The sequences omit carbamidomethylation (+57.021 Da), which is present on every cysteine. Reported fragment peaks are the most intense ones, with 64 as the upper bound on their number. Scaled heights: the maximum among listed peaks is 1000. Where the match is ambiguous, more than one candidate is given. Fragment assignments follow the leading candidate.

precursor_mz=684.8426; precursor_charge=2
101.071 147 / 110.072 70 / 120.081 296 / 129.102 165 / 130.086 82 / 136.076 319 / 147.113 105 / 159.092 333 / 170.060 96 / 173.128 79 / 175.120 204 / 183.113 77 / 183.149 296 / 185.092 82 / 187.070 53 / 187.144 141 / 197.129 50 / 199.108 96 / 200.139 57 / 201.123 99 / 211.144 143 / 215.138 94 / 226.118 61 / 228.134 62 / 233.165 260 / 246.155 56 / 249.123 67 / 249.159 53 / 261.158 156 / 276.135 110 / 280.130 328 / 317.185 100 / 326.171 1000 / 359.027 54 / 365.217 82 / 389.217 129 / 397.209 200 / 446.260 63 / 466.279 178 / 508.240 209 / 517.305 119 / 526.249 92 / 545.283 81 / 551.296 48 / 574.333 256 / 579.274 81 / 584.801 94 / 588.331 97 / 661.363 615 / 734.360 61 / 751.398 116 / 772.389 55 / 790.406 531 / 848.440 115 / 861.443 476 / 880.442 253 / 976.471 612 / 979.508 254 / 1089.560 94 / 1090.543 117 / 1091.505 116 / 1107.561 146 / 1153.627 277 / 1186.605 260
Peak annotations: 175.12 y1 +R, 246.16 y2 +A, 517.31 y5 +SIA, 574.33 y6 +G, 661.36 y7 +S, 790.41 y8 +E, 861.44 y9 +A, 976.47 y10 +D, 1089.56 y11 +L, 545.28 y11++, 1186.61 y12 +P, 280.13 b3 +[-17.0265]-QAP, 508.24 b5 +LD, 579.27 b6 +A, 772.39 y8-H2O, 584.80 y12-H2O++, 326.17 int PLD, 397.21 int APLD, 526.25 int PLDAE, 101.07 immonium Q
Putative peptide: [-17.0265]-QAPLDAESGSIAAR (99%)
Elemental formula: C57H93N17O22; Theoretical neutral mass: 1367.6681 Da; Mass error: +1.9 ppm; Explained intensity: 49%; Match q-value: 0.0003; Protein: DUF221 domain-containing protein (SMACR_00750, A0A8S8ZVC6); Location: 279-292

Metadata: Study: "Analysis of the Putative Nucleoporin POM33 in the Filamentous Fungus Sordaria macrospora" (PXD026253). The sample material stems from Sordaria macrospora. Sample conditions: material: mycelium; medium: biomalt maize medium (BMM), liquid; time: 3 days growth; extract: anti-TagRFP-T pulldown, in-gel tryptic digest. Proteolysis: trypsin. Data were collected on Q Exactive HF. The peak lists were processed by MaxQuant, which moves fragments of known charge to their 1+ m/z.